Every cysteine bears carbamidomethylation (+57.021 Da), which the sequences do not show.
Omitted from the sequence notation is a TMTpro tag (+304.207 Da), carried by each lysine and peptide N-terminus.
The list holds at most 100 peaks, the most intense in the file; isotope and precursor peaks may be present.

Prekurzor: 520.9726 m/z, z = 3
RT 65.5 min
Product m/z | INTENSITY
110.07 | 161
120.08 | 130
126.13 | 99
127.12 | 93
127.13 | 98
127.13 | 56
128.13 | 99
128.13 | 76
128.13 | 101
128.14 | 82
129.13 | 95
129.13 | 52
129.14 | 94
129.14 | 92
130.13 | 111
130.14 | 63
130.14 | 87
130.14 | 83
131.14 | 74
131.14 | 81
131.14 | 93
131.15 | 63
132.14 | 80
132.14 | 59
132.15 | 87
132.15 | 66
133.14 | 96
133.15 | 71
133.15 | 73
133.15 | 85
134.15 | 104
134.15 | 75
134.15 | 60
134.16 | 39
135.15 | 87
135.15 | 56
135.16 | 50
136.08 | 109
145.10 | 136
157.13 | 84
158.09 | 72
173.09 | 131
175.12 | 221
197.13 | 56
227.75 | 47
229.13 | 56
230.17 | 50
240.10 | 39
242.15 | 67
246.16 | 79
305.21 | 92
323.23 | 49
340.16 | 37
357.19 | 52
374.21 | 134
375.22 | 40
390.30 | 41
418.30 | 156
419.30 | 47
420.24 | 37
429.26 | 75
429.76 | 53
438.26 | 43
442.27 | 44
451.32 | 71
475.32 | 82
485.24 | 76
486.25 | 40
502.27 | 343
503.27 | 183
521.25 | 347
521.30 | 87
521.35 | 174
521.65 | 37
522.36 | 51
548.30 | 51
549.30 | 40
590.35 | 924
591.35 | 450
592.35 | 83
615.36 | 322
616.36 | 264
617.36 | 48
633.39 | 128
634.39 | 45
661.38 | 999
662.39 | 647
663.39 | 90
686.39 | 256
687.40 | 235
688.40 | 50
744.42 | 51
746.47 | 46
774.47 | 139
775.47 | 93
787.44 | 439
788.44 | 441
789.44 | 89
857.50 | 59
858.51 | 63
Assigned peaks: 126.13 = reporter | 127.12 = reporter | 127.13 = reporter | 127.13 = reporter | 128.13 = reporter | 128.13 = reporter | 128.13 = reporter | 128.14 = reporter | 129.13 = reporter | 129.13 = reporter | 129.14 = reporter | 129.14 = reporter | 130.13 = reporter | 130.14 = reporter | 130.14 = reporter | 130.14 = reporter | 131.14 = reporter | 131.14 = reporter | 131.14 = reporter | 131.15 = reporter | 132.14 = reporter | 132.14 = reporter | 132.15 = reporter | 132.15 = reporter | 133.14 = reporter | 133.15 = reporter | 133.15 = reporter | 133.15 = reporter | 134.15 = reporter | 134.15 = reporter | 134.15 = reporter | 134.16 = reporter | 135.15 = reporter | 135.15 = reporter | 135.16 = reporter | 145.10 = internal TA-CO | 158.09 = y(1)-NH3+ | 173.09 = internal TA | 175.12 = y(1)+ | 229.13 = y(2)-NH3+ | 242.15 = internal LQ | 246.16 = y(2)+ | 305.21 = cleaved tag | 357.19 = y(3)-NH3+ | 374.21 = y(3)+ | 375.22 = y(3)+ isotope | 390.30 = a(1)+ | 418.30 = b(1)+ | 419.30 = b(1)+ isotope | 475.32 = b(2)+ | 485.24 = y(4)-NH3+ | 486.25 = y(4)-NH3+ isotope | 502.27 = y(4)+ | 503.27 = y(4)+ isotope | 590.35 = b(3)+ | 591.35 = b(3)+ isotope | 592.35 = b(3)+ 2nd isotope | 615.36 = y(5)+ | 616.36 = y(5)+ isotope | 617.36 = y(5)+ 2nd isotope | 633.39 = a(4)+ | 634.39 = a(4)+ isotope | 661.38 = b(4)+ | 662.39 = b(4)+ isotope | 663.39 = b(4)+ 2nd isotope | 686.39 = y(6)+ | 746.47 = a(5)+ | 774.47 = b(5)+ | 775.47 = b(5)+ isotope | 787.44 = y(7)+ | 788.44 = y(7)+ isotope | 789.44 = y(7)+ 2nd isotope | 857.50 = b(6)-H2O+ | 858.51 = b(6)-H2O+ isotope
Shortlist:
1. LGDAITALQQAR, probability 0.99
Mods: only the fixed ones; Error: +0.2 ppm; Cleavages seen: 11 of 11; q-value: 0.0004; Protein match: Tetratricopeptide repeat protein 21B (TTC21B, Q7Z4L5); Residues the ladder does not order: none

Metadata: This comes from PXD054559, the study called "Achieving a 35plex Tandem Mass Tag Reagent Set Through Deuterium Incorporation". The sample was prepared from Homo sapiens. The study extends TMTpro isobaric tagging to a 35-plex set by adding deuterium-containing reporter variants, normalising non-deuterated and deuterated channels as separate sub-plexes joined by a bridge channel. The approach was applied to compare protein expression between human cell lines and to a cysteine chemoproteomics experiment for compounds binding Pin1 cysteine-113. Sample details: material: cells. For digestion, trypsin was used. Frag. method: HCD.